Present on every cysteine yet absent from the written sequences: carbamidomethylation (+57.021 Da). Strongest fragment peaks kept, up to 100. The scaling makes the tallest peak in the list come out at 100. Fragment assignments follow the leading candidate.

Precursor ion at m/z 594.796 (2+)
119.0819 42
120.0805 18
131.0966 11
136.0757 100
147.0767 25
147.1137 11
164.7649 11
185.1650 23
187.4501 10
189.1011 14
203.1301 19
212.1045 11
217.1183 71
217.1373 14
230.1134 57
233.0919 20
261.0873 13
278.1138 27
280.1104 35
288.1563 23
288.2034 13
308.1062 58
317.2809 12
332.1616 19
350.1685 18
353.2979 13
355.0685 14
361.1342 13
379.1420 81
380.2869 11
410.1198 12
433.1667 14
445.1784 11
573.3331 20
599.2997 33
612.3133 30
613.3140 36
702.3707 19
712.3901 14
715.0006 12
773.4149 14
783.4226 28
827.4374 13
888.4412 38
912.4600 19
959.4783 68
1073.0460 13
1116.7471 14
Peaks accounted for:
288.20  y_2+
573.33  y_5+
702.37  y_6+
773.41  y_7+
888.44  y_8+
959.48  y_9+
230.11  b_2+
212.10  b_2-H2O+
ID: TQADAEGVEIR [firm, 99%]
Modified residues: none
Molecular formula: C48H81N15O20
Matched intensity: 20%
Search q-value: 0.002
Observed mass: 1187.577 Da
Order not shown by the fragments: T1-Q2, G7-E9, I10-R11
Another precursor seems to contribute: YNEAIYSTTK, 2+, precursor 595.29. Ions: y_1+ 147.11, b_2+ 278.11, y_5+ 599.30, y_6+ 712.39, y_7+ 783.42, y_8+ 912.46

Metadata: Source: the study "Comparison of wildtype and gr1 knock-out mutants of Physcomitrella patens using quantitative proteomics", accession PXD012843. The material is from Physcomitrium patens. Recorded for this sample: material: protonema; treatment: high light; time: 1 h; mixed genotypes: wild type background (plastid roGFP2 sensor line) and gr1 knockout. The enzyme used for digestion was trypsin. Mass spectrometer Q Exactive, fragmentation HCD.